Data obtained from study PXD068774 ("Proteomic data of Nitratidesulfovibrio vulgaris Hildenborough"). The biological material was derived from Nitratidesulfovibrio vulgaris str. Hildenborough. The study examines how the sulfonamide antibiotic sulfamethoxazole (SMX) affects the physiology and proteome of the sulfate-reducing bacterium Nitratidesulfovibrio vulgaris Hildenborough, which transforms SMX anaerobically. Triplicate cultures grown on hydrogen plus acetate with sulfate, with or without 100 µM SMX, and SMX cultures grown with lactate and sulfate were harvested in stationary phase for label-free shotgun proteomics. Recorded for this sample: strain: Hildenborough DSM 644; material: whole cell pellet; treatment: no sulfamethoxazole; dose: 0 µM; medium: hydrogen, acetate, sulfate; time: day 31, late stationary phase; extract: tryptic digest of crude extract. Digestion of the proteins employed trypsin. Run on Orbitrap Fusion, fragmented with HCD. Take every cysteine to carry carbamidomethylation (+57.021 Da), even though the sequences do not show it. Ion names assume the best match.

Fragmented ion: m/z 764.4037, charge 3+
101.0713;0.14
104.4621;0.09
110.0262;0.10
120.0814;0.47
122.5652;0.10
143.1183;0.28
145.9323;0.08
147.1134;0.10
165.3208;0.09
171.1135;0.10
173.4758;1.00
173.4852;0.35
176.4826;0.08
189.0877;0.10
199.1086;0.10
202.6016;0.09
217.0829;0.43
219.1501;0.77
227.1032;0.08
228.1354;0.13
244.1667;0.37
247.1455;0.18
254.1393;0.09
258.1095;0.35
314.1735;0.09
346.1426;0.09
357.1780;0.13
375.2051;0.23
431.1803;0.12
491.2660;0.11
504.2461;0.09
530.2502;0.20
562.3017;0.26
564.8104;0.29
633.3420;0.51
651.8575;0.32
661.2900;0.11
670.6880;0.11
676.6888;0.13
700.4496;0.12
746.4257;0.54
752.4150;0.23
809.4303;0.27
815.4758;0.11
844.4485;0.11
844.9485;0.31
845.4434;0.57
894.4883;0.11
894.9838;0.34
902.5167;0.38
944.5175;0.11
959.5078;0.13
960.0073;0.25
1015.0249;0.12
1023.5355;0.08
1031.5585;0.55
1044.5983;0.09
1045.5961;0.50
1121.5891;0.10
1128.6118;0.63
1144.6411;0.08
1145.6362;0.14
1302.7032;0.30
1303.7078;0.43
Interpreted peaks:
- 219.1501: a2+
- 845.4434: y17++ 13C
- 1031.5585: y10+
- 120.0814: imm. F
- 1303.7078: y13+ 13C
- 651.8575: y13++
- 844.9485: y17++
- 1302.7032: y13+
- 809.4303: y16++
- 375.2051: b3+
- 247.1455: b2+
- 101.0713: imm. Q
- 357.1780: internal VQE
- 1015.0249: b20-NH3++
- 700.4496: y7+
- 944.5175: y9+
- 894.4883: y18++
- 815.4758: y8+
- 504.2461: b4+
- 1144.6411: y11+
- 1023.5355: b20++
Best hit: FVQEVADTVGTLSEDKAALAAR (prob. 99%)
Modifications: none
Formula: C99H163N27O35
Theoretical neutral mass: 2290.1805 Da
Precursor mass error: +3.8 ppm
Explained intensity: 37%
Source protein: Cell division initiation protein DivIVA (divIVA, Q72CB0)
Protein positions: 28-49
Organism: Nitratidesulfovibrio vulgaris
Order not fixed by the main ion series: F1-V2, D7-V9, G10-T11, K16-A20, A21-R22
Likely co-fragmented peptide: SEVDVMMGTGGTPEGVLAACAIK (3+), giving y1+ 147.1134, b2+ 217.0829, b4+ 431.1803, y4+ 491.2660, b5+ 530.2502, y5+ 562.3017, y6+ 633.3420, b6+ 661.2900, y7+ 746.4257, y9+ 902.5167, y11+ 1128.6118